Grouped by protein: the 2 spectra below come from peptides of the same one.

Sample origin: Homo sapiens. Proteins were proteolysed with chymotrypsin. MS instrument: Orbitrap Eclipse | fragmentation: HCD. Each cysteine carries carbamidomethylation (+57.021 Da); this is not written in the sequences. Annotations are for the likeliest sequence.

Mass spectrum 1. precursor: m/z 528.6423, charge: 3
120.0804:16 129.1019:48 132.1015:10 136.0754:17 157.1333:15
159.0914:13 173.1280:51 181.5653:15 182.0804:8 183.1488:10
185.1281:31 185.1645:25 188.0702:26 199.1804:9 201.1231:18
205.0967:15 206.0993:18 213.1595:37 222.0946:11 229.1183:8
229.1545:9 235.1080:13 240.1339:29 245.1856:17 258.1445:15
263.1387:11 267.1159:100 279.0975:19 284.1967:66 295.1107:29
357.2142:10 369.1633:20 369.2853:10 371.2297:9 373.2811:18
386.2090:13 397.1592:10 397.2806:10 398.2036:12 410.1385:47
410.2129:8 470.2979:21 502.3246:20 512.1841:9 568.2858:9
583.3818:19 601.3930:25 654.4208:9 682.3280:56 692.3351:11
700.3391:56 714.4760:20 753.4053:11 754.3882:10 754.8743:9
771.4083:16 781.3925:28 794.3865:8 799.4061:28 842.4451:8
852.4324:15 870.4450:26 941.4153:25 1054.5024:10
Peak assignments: internal VAL (284.1967); b7-H2O (682.3280); b7 (700.3391); b8 (799.4061); b8-H2O (781.3925); b9 (870.4450); y5 (601.3930); internal LVEK (470.2979); y4 (502.3246); y6 (714.4760); y5-H2O (583.3818); y3 (373.2811); y2 (245.1856); a8 (771.4083); b9-H2O (852.4324); internal VEK (357.2142); y1 (132.1015); internal EKL (371.2297); b6-H2O (568.2858); a9 (842.4451); b4-H2O (410.2129)
Candidates:
1. EAARTGNVALVEKLL (99%)

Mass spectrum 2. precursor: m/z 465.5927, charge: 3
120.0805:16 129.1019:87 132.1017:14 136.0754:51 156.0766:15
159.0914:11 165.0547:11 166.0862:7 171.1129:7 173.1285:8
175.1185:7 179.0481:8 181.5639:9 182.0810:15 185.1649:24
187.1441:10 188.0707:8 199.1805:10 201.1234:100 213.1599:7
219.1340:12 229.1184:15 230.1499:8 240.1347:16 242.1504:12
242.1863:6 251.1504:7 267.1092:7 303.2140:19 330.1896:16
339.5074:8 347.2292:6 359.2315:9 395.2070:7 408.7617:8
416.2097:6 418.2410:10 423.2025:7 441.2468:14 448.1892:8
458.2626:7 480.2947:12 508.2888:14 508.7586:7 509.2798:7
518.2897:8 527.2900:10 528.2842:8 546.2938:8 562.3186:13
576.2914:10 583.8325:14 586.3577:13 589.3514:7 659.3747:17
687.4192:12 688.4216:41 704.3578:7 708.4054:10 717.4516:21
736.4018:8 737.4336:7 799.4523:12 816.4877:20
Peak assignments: a2 (201.1234); y6 (659.3747); y6^2+ (330.1896); b2 (229.1184); y1 (132.1017); internal PSQK (441.2468); y10^2+ (583.8325); internal LKEH (508.2888); y5 (562.3186); y2 (219.1340); y9^2+ (527.2900); a6 (708.4054); b6 (736.4018); y9-H2O^2+ (518.2897); internal KEH (395.2070); y4-NH3 (458.2626); y3 (347.2292)
Candidates:
1. DILKEHPSQKSL (99%)

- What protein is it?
  Ankyrin repeat and sterile alpha motif domain-containing protein 1B (ANKS1B, Q7Z6G8).

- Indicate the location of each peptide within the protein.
  EAARTGNVALVEKLL (9-23), DILKEHPSQKSL (264-275).

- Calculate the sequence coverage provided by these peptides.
  Of the 1248 residues in the protein, the peptides cover 27, or 2%.